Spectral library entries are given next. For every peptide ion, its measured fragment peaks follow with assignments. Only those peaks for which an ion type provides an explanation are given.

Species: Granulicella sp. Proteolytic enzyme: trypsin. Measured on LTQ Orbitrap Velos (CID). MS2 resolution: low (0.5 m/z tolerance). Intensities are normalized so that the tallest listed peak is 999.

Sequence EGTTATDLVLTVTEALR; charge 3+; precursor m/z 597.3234
359.4 225 y3
371.3 54 b4-H2O
395.2 135 b8 2+ or y7 2+
451.8 114 y8 2+
460.4 54 b5
488.4 324 y4
492.6 95 b10-H2O 2+ or y9-H2O 2+
501.5 140 y9 2+ or b10 2+
542.9 427 b11-H2O 2+
589.3 999 y5
615.4 84 y11 2+
651.9 180 b13 2+
676.5 56 b7
688.5 371 y6
701.7 56 y13 2+
707.5 235 b14-H2O 2+
752.1 260 y14 2+ or b15 2+
789.6 417 y7
799.5 210 b16-H2O 2+
808.7 160 b16 2+
870.5 86 b9-H2O
871.6 57 b9-H2O 13C
888.6 188 b9
902.7 110 y8
1001.6 121 b10 or y9
1084.7 143 b11-H2O
Confidence in the match: 99%

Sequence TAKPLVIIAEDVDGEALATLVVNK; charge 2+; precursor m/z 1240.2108
459.3 181 y4
572.4 80 y5
610.5 307 b6
611.4 72 b6 13C
673.5 194 y6
744.5 265 y7
836.6 290 b8
837.6 200 b8 13C
857.5 245 y8
907.7 308 b9
908.7 110 b9 13C
928.7 282 y9
929.7 203 y9 13C
1036.7 398 b10
1037.7 133 b10 13C
1090.3 114 y21 2+
1114.8 751 y11
1115.7 487 y11 13C
1151.8 290 b11
1152.7 191 b11 13C
1154.5 317 y22 2+
1211.8 156 y12-H2O
1229.7 224 y12
1328.8 255 y13
1329.8 137 y13 13C
1365.9 570 b13
1366.9 289 b13 13C
1443.9 491 y14
1445.0 201 y14 13C
1552.0 162 b15
1552.8 89 b15 13C
1554.9 91 y15-H2O
1572.9 642 y15
1574.0 487 y15 13C
1623.0 127 b16
1644.0 999 y16
1644.9 662 y16 13C
1736.0 224 b17
1737.0 216 b17 13C
1739.1 76 y17-H2O
1757.0 533 y17
1758.0 558 y17 13C
1807.0 112 b18
1808.1 135 b18 13C
1870.1 338 y18
1908.2 139 b19
1909.1 153 b19 13C
1969.3 204 y19
Confidence in the match: 99%